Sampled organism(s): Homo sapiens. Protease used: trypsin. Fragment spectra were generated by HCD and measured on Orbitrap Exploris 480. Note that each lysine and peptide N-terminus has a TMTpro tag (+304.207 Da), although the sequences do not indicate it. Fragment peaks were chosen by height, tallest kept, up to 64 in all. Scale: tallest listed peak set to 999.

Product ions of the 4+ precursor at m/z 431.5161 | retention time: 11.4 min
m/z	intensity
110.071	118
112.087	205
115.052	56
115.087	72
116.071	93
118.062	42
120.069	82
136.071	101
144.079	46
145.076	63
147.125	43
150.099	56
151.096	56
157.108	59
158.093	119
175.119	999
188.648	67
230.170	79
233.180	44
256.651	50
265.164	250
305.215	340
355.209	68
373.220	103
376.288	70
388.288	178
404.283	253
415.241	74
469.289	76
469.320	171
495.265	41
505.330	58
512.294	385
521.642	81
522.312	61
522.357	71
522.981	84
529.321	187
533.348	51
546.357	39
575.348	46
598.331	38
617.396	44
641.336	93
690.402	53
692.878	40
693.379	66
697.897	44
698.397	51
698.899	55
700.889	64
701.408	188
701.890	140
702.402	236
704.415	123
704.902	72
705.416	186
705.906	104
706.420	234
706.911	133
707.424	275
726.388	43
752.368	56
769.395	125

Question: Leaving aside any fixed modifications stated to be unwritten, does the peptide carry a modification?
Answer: No modification to report.

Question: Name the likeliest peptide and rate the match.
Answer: VTKQEPTRR
Est. probability: 0.99

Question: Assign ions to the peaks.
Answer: y1 (175.12), y4 (529.32), y4++ (265.16), b1 (404.28), b2 (505.33), b3++ (469.32), b4++ (533.35), y1-H2O (157.11), y1-NH3 (158.09), y3-NH3 (415.24), y4-NH3 (512.29), y4-NH3++ (256.65), y5-NH3 (641.34), y6-NH3 (769.40), a1 (376.29), int PTR (355.21), immonium R-NH3 (112.09), tag ion (305.22)

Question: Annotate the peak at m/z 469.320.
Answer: m/z 469.320, ion b3++, the first 3 residues (VTK), charge 2+.

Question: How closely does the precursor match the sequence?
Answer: The m/z should be 431.5172 in theory, so the error is -2.6 ppm.

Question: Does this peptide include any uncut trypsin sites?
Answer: Missed cleavage count: 2; located after K3 and R8.